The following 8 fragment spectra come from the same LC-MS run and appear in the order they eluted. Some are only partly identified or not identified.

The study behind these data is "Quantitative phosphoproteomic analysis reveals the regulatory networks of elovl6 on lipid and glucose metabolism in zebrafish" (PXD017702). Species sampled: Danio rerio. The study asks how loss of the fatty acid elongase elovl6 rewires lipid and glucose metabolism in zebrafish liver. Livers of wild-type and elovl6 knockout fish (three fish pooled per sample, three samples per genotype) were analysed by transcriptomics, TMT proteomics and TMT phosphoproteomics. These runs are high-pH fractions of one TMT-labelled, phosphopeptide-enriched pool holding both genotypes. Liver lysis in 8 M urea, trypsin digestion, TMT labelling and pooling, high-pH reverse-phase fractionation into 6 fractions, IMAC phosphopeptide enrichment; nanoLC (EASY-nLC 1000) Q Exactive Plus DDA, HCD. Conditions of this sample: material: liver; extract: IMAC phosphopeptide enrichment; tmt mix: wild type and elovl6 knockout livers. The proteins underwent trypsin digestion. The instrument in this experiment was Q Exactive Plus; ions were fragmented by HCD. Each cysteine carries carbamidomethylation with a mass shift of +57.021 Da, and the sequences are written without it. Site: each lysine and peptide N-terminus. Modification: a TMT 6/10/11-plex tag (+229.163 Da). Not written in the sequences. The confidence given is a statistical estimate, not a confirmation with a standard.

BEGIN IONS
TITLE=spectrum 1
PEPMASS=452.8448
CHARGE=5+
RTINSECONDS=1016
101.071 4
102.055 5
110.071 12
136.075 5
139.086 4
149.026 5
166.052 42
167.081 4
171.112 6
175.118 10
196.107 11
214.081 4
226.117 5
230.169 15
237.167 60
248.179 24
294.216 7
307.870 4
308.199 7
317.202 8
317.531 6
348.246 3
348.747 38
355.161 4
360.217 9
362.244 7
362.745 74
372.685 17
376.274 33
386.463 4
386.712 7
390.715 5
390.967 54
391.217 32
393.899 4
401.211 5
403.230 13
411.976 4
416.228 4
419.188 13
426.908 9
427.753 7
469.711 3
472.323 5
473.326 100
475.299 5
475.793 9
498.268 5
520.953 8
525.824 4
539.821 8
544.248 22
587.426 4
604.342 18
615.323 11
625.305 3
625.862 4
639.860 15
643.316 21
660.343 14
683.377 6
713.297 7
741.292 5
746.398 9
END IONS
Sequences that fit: unidentified

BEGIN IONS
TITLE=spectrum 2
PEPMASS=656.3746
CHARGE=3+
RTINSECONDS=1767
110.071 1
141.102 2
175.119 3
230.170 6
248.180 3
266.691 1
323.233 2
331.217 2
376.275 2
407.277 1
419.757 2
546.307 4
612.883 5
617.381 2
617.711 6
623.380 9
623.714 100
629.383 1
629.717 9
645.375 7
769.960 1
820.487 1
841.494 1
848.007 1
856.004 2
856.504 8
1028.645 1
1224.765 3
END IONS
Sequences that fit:
1. TSQVPVSQVS(ph)IKR | probable, 90%
2. TSQVPVS(ph)QVSIKR | outside chance, 10%
The peaks do not settle the modification site.
Chemical formula: C77[13C]8H150N21[15N]2O27P | Error: +0.1 ppm | From protein: Keratin, type I cytoskeletal 18 (krt18, Q7ZTS4)
Annotated peaks (top candidate):
- 175.119: y1 +R
- 266.691: y2^2 +K
- 323.233: y3^2 +I
- 331.217: b1 +T
- 546.307: b3 +SQ
- 645.375: b4 +V
- 841.494: b6 +PV
- 407.277: y5-H3PO4^2
- 1028.645: y7-H3PO4
- 1224.765: y9-H3PO4
- 612.883: y9-H3PO4^2
- 769.960: y12-H3PO4^2
- 848.007: b12-H3PO4^2
- 617.381: a4
- 623.714: prec-H3PO4^3
- 230.170: cleaved tag

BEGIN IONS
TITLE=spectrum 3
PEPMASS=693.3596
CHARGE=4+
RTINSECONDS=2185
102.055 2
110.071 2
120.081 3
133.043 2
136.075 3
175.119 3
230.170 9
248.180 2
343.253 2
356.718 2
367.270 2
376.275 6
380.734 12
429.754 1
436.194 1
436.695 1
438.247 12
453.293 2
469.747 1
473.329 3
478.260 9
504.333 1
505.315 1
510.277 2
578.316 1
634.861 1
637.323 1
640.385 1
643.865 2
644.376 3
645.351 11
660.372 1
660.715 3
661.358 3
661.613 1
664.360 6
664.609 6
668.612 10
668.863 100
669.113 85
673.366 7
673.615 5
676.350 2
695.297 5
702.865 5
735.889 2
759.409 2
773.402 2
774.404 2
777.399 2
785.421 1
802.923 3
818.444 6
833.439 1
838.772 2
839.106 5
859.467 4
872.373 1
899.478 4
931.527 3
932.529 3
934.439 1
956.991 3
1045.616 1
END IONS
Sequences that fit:
1. LSGSRQDLS(ph)LN(deam)SVLDDNKNR | probable, 85%
Chemical formula: C106[13C]8H195N32[15N]2O43P | Error: +1.0 ppm | From protein: Kinesin-like protein KIF13B isoform X1 (kif13ba, A0A8M2BH26)
Annotated peaks:
- 175.119: y1 +R
- 380.734: y4^2 +NKN
- 438.247: y5^2 +D
- 645.351: y9^2
- 702.865: y10^2 +N(deam)
- 759.409: y11^2 +L
- 343.253: b1 +L
- 429.754: b6^2
- 356.718: b5-H2O^2
- 478.260: b7-H2O^2
- 578.316: b9-H3PO4^2
- 634.861: b10-H3PO4^2
- 735.889: b12-H3PO4^2
- 785.421: b13-H3PO4^2
- 899.478: b15-H3PO4^2
- 956.991: b16-H3PO4^2
- 668.863: prec-H3PO4^4
- 230.170: cleaved tag
- 669.113: prec-H3PO4^4 iso1

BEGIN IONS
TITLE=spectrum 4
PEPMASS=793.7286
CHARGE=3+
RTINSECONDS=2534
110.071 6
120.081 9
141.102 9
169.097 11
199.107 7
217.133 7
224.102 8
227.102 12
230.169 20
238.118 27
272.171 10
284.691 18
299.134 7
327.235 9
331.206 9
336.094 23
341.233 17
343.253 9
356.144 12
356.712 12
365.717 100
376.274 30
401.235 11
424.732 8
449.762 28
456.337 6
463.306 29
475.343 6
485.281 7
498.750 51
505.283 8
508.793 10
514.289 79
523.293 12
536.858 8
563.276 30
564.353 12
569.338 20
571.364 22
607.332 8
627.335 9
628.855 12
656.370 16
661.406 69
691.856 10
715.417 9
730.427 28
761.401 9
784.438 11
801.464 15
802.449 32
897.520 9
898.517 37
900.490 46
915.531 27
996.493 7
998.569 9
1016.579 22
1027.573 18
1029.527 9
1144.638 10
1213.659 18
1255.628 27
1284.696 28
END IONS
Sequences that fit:
1. ILDSGSLTQS(ph)APAS(ph)PTSK via the M+1 peak | secure, 99%
Chemical formula: C90[13C]8H168N22[15N]2O39P2 | From protein: Regulatory-associated protein of mTOR (rptor, A0A0R4IFI0)
Annotated peaks:
- 376.274: y1 +K
- 463.306: y2 +S
- 564.353: y3 +T
- 661.406: y4 +P
- 331.206: y4^2
- 996.493: y7 +PAS(ph)
- 498.750: y7^2
- 343.253: b1 +I
- 456.337: b2 +L
- 571.364: b3 +D
- 715.417: b5 +SG
- 802.449: b6 +S
- 915.531: b7 +L
- 1016.579: b8 +T
- 1144.638: b9 +Q
- 730.427: y5-H3PO4
- 365.717: y5-H3PO4^2
- 801.464: y6-H3PO4
- 401.235: y6-H3PO4^2
- 898.517: y7-H3PO4
- 449.762: y7-H3PO4^2
- 485.281: y8-H3PO4^2
- 784.438: b6-H2O
- 897.520: b7-H2O
- 998.569: b8-H2O
- 1213.659: b10-H3PO4
- 1284.696: b11-H3PO4
- 141.102: internal AP-CO
- 169.097: internal AP
- 199.107: internal PT
- 336.094: internal S(ph)AP
- 230.169: cleaved tag

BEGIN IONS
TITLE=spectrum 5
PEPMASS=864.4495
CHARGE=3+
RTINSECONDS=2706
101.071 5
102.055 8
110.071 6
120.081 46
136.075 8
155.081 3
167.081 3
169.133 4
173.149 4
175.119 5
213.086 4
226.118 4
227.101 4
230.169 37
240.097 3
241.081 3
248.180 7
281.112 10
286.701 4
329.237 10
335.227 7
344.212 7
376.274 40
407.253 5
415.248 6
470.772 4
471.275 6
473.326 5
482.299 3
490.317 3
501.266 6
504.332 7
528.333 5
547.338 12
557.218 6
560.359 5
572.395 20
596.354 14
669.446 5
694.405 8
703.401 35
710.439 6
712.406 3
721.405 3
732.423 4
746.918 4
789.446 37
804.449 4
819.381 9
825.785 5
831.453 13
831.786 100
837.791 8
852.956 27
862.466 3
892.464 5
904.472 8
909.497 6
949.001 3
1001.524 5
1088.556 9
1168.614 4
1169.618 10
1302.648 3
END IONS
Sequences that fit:
1. NAISLPRLDVDS(ph)PN(deam)GCPVK | probable, 90%
Chemical formula: C103[13C]8H186N27[15N]2O37PS | Error: +1.3 ppm | From protein: Cdc42 effector protein 1 (cdc42ep1a, A0A8M2B274)
Annotated peaks:
- 376.274: y1 +K
- 572.395: y3 +PV
- 286.701: y3^2
- 732.423: y4 +C
- 789.446: y5 +G
- 904.472: y6 +N(deam)
- 1001.524: y7 +P
- 501.266: y7^2
- 344.212: b1 +N
- 415.248: b2 +A
- 528.333: b3 +I
- 712.406: b11^2
- 710.439: b5-H2O
- 482.299: b7-H2O^2
- 596.354: b9-H2O^2
- 703.401: b11-H2O^2
- 746.918: b12-H3PO4^2
- 852.956: b14-H3PO4^2
- 831.786: prec-H3PO4^3
- 213.086: internal PN(deam)
- 230.169: cleaved tag

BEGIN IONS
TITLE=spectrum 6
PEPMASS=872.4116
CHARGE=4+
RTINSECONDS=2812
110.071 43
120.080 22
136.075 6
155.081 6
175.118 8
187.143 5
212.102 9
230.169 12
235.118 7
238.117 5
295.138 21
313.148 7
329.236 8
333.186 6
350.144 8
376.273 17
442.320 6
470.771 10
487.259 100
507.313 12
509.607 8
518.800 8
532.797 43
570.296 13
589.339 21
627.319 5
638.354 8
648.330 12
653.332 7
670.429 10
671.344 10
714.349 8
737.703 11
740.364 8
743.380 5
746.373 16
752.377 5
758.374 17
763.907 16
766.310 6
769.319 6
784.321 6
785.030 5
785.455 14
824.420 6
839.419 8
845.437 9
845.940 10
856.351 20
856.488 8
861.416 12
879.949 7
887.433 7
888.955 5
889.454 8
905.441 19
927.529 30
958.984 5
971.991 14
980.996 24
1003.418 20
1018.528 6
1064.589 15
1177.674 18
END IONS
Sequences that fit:
1. VILN(deam)DAAHLPHDY(ph)STTPGGTLFST(ph)TPGGTR | probable, 90%
Chemical formula: C144[13C]4H231N38[15N]O54P2 | Error: +1.9 ppm | From protein: Eukaryotic translation initiation factor 4E-binding protein 1 (eif4ebp1, Q6PFS8)
Annotated peaks:
- 175.118: y1 +R
- 333.186: y3 +GT
- 487.259: y5 +PG
- 769.319: y7 +T(ph)T
- 856.351: y8 +S
- 1003.418: y9 +F
- 329.236: b1 +V
- 442.320: b2 +I
- 670.429: b4 +LN(deam)
- 785.455: b5 +D
- 856.488: b6 +A
- 927.529: b7 +A
- 1064.589: b8 +H
- 532.797: b8^2
- 1177.674: b9 +L
- 589.339: b9^2
- 763.907: b12^2 +PHD
- 509.607: b12^3
- 570.296: y6-H2O
- 671.344: y7-H3PO4
- 758.374: y8-H3PO4
- 905.441: y9-H3PO4
- 1018.528: y10-H3PO4
- 155.081: internal PG
- 212.102: internal PGG
- 235.118: internal PH
- 313.148: internal TPGG
- 350.144: internal PHD
- 110.071: Imm-H
- 120.080: Imm-F
- 136.075: Imm-Y
- 230.169: cleaved tag

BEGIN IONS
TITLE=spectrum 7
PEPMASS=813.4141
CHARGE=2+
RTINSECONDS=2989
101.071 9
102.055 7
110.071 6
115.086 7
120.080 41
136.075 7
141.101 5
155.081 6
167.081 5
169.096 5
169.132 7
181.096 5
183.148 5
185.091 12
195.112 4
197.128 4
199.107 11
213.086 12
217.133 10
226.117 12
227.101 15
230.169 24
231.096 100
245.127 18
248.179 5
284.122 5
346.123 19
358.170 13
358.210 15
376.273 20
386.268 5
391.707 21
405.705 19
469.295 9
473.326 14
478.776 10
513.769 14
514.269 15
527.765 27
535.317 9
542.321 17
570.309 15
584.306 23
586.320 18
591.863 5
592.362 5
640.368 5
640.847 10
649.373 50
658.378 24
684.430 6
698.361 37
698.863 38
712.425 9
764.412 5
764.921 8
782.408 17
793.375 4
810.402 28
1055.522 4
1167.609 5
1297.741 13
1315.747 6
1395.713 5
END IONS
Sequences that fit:
1. RSS(ph)GLPFLLDPD | uncertain, 60%
2. RS(ph)SGLPFLLDPD | uncertain, 40%
The peaks do not settle the modification site.
From protein: Protein scribble homolog (scrib, Q4H4B6)
Annotated peaks (top candidate):
- 231.096: y2 +PD
- 346.123: y3 +D
- 386.268: b1 +R
- 810.402: b5
- 527.765: b7^2 +PF
- 1167.609: b8 +L
- 584.306: b8^2
- 640.847: b9^2 +L
- 1395.713: b10 +D
- 698.361: b10^2
- 213.086: y2-H2O
- 542.321: b3-H3PO4
- 712.425: b5-H3PO4
- 793.375: b5-NH3
- 478.776: b7-H3PO4^2
- 535.317: b8-H3PO4^2
- 591.863: b9-H3PO4^2
- 1297.741: b10-H3PO4
- 649.373: b10-H3PO4^2
- 782.408: a5
- 764.412: prec-H3PO4^2
- 217.133: internal PF-CO
- 245.127: internal PF
- 358.210: internal LPF
- 586.320: internal PFLLD
- 120.080: Imm-F
- 230.169: cleaved tag
- 592.362: b9-H3PO4^2 iso1
- 698.863: b10^2 iso1

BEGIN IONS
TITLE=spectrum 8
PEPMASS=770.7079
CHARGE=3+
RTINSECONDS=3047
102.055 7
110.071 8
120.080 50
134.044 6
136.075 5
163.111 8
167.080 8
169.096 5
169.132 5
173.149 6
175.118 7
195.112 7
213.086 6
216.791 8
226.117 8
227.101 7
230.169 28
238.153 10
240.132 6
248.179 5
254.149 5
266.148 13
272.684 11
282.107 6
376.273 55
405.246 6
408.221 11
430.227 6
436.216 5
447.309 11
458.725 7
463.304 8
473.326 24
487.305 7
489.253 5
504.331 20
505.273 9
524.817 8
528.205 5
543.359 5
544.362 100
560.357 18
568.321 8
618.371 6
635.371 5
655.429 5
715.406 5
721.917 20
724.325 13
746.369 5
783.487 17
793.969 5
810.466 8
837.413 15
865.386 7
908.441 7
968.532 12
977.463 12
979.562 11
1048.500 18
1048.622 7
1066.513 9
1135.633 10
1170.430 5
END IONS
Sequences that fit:
1. MS(ph)PVLASAPS(ph)VGS(ph)IPAK | probable, 90%
2. MS(ph)PVLAS(ph)APSVGS(ph)IPAK | outside chance, 5%
The peaks do not settle the modification site.
Chemical formula: C87[13C]8H165N20[15N]2O35P3S | Error: +3.0 ppm | From protein: Occludin (si:ch73-61d6.3, A0A8M1PUX9)
Annotated peaks (top candidate):
- 376.273: y1 +K
- 447.309: y2 +A
- 544.362: y3 +P
- 272.684: y3^2
- 528.205: b2 +MS(ph)
- 724.325: b4 +PV
- 837.413: b5 +L
- 908.441: b6 +A
- 1066.513: b8 +SA
- 783.487: y6-H3PO4
- 430.227: b2-H3PO4
- 810.466: b6-H3PO4
- 977.463: b7-H2O
- 968.532: b8-H3PO4
- 1048.500: b8-H2O
- 230.169: cleaved tag